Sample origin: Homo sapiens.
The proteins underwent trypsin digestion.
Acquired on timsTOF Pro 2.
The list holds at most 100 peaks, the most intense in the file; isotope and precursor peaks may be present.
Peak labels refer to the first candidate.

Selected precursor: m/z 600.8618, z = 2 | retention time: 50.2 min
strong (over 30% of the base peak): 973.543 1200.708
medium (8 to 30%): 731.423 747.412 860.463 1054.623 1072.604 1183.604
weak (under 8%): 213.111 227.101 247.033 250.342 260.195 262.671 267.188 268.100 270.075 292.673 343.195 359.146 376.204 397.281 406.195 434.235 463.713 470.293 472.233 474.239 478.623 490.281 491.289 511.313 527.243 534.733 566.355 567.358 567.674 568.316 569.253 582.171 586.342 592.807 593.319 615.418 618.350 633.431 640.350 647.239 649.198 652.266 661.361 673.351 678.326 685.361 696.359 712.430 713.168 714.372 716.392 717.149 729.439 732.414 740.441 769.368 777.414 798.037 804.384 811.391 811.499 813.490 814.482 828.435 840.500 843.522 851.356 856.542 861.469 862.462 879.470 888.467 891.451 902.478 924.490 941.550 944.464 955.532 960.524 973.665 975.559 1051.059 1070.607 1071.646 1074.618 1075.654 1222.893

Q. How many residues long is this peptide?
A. Number of residues: 10.

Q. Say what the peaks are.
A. 260.20 y2 +LK; 490.28 y4 +TE; 618.35 y5 +Q; 731.42 y6 +L; 860.46 y7 +E; 973.54 y8 +L; 1072.60 y9 +V; 470.29 b4; 1054.62 b9; 955.53 y8-H2O; 566.36 b5-NH3; 924.49 b8-NH3; 1200.71 prec; 343.20 int LQT; 472.23 int ELQT; 491.29 y4+i; 567.36 b5-NH3+i; 861.47 y7+i

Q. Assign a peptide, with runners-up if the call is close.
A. KVLELQTELK (prob. 99%)

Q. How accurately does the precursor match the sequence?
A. Calc. m/z 600.8635, error -2.9 ppm.

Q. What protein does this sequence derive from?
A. Protein bicaudal D homolog 2 (BICD2, Q8TD16), residues 117 to 126.